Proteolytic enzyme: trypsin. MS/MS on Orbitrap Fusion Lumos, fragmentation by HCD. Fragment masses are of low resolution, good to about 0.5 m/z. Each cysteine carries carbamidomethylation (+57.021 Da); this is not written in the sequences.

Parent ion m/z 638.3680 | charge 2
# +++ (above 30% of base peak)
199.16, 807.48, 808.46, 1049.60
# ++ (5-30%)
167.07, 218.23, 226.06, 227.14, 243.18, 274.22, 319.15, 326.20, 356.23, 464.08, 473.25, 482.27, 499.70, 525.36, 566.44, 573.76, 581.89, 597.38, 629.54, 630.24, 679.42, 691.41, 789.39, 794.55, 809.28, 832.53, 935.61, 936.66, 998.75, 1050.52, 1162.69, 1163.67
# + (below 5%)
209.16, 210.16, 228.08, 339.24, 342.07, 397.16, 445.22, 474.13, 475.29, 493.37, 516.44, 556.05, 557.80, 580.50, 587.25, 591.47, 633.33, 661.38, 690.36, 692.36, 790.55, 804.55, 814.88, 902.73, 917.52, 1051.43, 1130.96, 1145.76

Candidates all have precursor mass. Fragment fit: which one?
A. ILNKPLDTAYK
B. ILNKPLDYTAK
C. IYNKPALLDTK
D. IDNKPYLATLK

Choice B, ILNKPLDYTAK.

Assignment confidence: very high, 99%
Marked peaks: a2 at 199.16 | b2-H2O at 209.16 | y2 at 218.23 | b2 at 227.14 | y3 at 319.15 | y4 at 482.27 | y9^2 at 525.36 | b5 at 566.44 | y10^2 at 581.89 | y5 at 597.38 | parent-H2O^2 at 629.54 | parent-NH3^2 at 630.24 | b6 at 679.42 | y7-H2O at 789.39 | y7-H2O M+1 at 790.55 | b7 at 794.55 | y7 at 807.48 | y7 M+1 at 808.46 | y8-H2O at 917.52 | y8 at 935.61 | y8 M+1 at 936.66 | y9 at 1049.60 | y9 M+1 at 1050.52 | y10-NH3 at 1145.76 | y10 at 1162.69